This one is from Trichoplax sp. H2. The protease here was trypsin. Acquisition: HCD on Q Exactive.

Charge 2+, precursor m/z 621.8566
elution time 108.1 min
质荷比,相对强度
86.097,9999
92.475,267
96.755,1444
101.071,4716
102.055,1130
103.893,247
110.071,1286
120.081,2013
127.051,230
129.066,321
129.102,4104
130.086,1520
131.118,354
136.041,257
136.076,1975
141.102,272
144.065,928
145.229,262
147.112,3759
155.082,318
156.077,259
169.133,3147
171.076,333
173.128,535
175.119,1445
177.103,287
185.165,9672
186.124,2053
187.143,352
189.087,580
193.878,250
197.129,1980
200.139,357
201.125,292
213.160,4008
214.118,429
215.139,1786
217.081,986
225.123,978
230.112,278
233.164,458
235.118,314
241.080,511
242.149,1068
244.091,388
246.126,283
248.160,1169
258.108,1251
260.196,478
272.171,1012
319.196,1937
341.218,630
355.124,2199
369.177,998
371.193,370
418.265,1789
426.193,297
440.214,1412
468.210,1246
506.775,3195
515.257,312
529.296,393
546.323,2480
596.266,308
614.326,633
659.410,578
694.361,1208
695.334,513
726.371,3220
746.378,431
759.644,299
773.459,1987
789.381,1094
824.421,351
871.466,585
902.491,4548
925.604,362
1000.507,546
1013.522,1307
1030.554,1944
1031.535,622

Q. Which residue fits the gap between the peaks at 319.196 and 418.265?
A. The gap comes to 99.069. The residue that fits is valine (V), residue mass 99.068.

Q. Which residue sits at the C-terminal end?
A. It is lysine (K).

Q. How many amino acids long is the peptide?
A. The peptide is 11 residues long.

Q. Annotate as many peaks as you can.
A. 147.112 (y1); 248.160 (y2); 319.196 (y3); 418.265 (y4); 546.323 (y5); 659.410 (y6); 773.459 (y7); 902.491 (y8); 1030.554 (y9); 213.160 (b2); 341.218 (b3); 129.102 (y1-H2O); 130.086 (y1-NH3); 529.296 (y5-NH3); 1013.522 (y9-NH3); 506.775 (y9-H2O++); 185.165 (a2); 230.112 (internal QE-CO); 242.149 (internal LQ); 244.091 (internal EN); 258.108 (internal QE); 371.193 (internal LQE); 86.097 (immonium L/I); 101.071 (immonium Q); 102.055 (immonium E)

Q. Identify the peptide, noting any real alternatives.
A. VLQENIQVATK - 0.99

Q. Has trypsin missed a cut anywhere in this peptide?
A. No missed sites.

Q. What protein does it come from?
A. Uncharacterized protein (TRIADDRAFT_55115, B3RU07, Trichoplax adhaerens), residues 208 to 218.